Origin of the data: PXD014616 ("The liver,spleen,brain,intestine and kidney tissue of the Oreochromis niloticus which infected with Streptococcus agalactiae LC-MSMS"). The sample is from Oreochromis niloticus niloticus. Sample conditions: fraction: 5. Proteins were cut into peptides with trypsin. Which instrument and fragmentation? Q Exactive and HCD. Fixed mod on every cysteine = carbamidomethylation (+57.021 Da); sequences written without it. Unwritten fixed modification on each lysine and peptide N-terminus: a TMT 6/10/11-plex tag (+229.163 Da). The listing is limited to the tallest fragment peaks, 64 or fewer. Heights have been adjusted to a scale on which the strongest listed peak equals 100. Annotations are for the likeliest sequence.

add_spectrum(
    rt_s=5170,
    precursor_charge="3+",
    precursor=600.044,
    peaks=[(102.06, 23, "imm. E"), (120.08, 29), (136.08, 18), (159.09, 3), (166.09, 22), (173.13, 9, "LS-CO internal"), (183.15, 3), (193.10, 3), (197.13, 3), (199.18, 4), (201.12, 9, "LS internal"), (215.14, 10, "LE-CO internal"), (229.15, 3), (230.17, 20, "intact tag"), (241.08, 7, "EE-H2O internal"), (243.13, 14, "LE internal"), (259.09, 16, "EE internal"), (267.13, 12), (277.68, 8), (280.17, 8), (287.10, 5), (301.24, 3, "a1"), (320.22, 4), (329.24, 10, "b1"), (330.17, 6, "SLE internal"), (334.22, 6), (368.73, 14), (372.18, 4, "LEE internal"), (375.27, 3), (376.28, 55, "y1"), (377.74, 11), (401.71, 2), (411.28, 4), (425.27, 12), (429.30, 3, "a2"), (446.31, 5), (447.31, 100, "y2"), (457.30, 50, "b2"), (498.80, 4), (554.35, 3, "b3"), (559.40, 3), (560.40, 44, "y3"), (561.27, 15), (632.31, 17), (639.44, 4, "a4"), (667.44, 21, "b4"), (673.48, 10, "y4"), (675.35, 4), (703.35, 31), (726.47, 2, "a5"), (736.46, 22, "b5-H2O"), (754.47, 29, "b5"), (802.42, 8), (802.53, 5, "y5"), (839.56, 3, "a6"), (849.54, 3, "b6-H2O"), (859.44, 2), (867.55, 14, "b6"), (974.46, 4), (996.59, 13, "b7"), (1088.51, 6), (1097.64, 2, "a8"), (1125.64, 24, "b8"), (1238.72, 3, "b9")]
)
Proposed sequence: VQPLSLEELLAK, confident
Modified residues: only the fixed ones; Chemical formula: C77[13C]8H146N16[15N]2O23; Calculated monoisotopic mass: 1797.1017 Da; Explained intensity: 66%; Bond coverage: 11 of 11